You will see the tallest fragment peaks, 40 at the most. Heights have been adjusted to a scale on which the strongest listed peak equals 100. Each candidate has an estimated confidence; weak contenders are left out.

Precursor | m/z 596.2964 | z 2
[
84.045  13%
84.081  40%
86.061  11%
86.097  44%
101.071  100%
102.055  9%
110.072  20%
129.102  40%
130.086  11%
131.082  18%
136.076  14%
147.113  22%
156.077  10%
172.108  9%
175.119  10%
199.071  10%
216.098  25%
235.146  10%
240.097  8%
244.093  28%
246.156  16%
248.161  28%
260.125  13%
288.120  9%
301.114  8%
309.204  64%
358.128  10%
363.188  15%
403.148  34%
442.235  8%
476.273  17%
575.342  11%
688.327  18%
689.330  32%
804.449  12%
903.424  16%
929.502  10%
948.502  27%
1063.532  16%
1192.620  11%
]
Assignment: [Carbamidomethyl]-ADGSTQVIDTK
Posterior probability: 0.85
Lower-ranked matches: something else (0.15)
Chemical formula: C48H82N14O21
Error: +0.3 ppm
Explained intensity: 55%
Backbone bonds with an ion: 9 of 10
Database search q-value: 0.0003
Species: Mus musculus
Precursor neutral mass: 1190.578 Da
Fragment matches: 147.113 [y1+] | 248.161 [y2+] | 363.188 [y3+] | 476.273 [y4+] | 575.342 [y5+] | 804.449 [y7+] | 948.502 [y9+] | 1063.532 [y10+] | 244.093 [b2+] | 301.114 [b3+] | 129.102 [y1-H2O+] | 130.086 [y1-NH3+] | 101.071 [a1+] | 216.098 [a2+] | 84.045 [imm. Q-NH3] | 84.081 [imm. K-NH3] | 86.097 [imm. L/I]

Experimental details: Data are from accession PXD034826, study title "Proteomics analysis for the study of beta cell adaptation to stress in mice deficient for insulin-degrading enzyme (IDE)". Species sampled: Mus musculus. Conditions of this sample: strain: NOD; material: pancreatic islets. The protease here was trypsin. Spectra from timsTOF. Fragment m/z values are singly charged equivalents where a charge could be assigned, and as recorded otherwise.